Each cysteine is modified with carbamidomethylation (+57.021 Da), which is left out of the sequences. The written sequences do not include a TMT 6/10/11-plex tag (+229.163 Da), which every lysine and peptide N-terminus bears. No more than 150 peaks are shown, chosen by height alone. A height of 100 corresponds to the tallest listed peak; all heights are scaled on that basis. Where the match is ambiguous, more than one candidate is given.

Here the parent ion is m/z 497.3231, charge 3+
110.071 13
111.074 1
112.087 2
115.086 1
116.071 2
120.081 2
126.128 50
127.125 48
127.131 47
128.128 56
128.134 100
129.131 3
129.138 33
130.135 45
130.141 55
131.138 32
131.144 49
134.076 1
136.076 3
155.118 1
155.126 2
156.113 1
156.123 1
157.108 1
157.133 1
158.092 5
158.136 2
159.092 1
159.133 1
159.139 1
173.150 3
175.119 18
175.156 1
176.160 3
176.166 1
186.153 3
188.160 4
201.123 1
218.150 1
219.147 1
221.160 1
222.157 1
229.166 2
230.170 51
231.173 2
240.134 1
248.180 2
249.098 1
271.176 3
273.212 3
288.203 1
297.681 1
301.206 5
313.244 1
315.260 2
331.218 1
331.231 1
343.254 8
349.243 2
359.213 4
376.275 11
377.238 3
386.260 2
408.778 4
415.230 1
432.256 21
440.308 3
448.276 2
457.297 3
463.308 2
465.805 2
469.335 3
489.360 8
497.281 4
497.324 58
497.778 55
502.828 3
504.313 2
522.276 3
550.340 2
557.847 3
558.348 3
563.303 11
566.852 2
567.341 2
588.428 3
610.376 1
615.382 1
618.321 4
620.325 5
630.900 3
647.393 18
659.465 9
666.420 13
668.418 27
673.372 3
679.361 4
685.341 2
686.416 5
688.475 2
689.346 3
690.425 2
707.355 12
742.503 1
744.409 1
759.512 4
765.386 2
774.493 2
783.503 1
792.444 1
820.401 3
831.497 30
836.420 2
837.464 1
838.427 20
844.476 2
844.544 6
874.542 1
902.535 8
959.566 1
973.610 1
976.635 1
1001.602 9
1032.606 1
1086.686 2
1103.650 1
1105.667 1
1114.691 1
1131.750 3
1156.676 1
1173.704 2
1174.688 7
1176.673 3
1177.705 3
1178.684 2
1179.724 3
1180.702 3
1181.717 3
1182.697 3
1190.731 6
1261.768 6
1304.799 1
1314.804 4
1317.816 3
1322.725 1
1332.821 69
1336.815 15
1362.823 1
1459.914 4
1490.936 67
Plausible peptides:
* EKDAVLK 45%
* EKDAVIK 45%
I/L variants: identical fragment masses.
Precursor neutral mass: 1488.947 Da
Interpreted peaks for the first candidate:
mz,ion
126.128,tag reporter
127.125,tag reporter
127.131,tag reporter
128.128,tag reporter
128.134,tag reporter
129.131,tag reporter
129.138,tag reporter
130.135,tag reporter
130.141,tag reporter
131.138,tag reporter
131.144,tag reporter
230.170,cleaved tag
231.173,cleaved tag isotope
331.218,a1
359.213,b1
376.275,y1
489.360,y2
497.324,p³⁺
557.847,b6²⁺
558.348,b6²⁺ isotope
588.428,y3
659.465,y4
688.475,a2
774.493,y5
831.497,b3
874.542,a4
902.535,b4
973.610,a5
1001.602,b5
1086.686,a6
1114.691,b6
1131.750,y6

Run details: Sample species: Homo sapiens. Recorded for this sample: material: esophageal biopsy; multiplexed: Barrett's esophagus, paired adjacent normal and non-Barrett's control biopsies. Digestion protease: trypsin. Run on Q Exactive HF-X. The software merged each recognised isotope cluster into one peak at charge 1.